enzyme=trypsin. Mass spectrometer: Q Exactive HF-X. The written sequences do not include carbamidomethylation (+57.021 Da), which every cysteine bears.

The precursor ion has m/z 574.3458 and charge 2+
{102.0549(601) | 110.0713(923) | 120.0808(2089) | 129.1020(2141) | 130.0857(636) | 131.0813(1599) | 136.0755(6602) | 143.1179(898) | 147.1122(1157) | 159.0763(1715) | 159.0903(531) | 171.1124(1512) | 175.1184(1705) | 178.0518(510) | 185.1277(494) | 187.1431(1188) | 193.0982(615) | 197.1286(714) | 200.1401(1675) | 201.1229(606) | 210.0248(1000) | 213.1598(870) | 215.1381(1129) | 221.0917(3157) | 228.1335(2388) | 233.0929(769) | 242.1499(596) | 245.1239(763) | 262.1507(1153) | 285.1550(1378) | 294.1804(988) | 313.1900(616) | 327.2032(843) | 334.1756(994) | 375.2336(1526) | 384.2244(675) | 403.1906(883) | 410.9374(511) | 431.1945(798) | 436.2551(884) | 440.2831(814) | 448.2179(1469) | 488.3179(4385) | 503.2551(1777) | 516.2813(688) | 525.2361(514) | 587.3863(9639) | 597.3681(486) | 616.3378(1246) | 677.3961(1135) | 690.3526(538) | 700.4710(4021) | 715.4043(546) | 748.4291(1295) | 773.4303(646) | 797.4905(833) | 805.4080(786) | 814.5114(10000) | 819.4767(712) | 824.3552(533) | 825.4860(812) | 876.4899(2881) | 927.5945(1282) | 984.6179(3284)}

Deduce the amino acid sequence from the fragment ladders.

The 2+ precursor ion, m/z 574.3458, has neutral mass 1146.677 Da.

y ladder, starting at 19.018 for water plus a proton, read from the C-terminus:
y1 175.1184: +156.1006 = R
y2 262.1507: +87.0323 = S
y3 375.2336: +113.0829 = L/I
y4 488.3179: +113.0843 = L/I
y5 587.3863: +99.0684 = V
y6 700.4710: +113.0847 = L/I
y7 814.5114: +114.0404 = N
y8 927.5945: +113.0831 = L/I
y9 984.6179: +57.0234 = G
The gap from the last y ion to the whole peptide (MH+) is 163.07, which corresponds to Y

Series: b; read from: N-terminus; start: a proton (1.007):
b2 221.0917: +220.0844 = a gap, perhaps G + Y
b3 334.1756: +113.0839 = L/I
b4 448.2179: +114.0423 = N

We match the spectrum to YGINIVLISR, calculated mass 1146.676 Da. Note that the steps do not separate L from I.

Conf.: firm
Explained peaks: 814.5114: y7, 587.3863: y5, 136.0755: immonium Y, 488.3179: y4, 700.4710: y6, 984.6179: y9, 221.0917: b2, 228.1335: internal IN, 175.1184: y1, 200.1401: internal IN-CO, 375.2336: y3, 171.1124: internal GI, 448.2179: b4, 285.1550: internal GIN, 927.5945: y8, 262.1507: y2, 334.1756: b3, 143.1179: internal GI-CO, 213.1598: internal IV, 327.2032: internal NIV, 797.4905: y7-NH3, 440.2831: internal INIV, 431.1945: b4-NH3, 245.1239: y2-NH3, 193.0982: a2, 201.1229: internal IS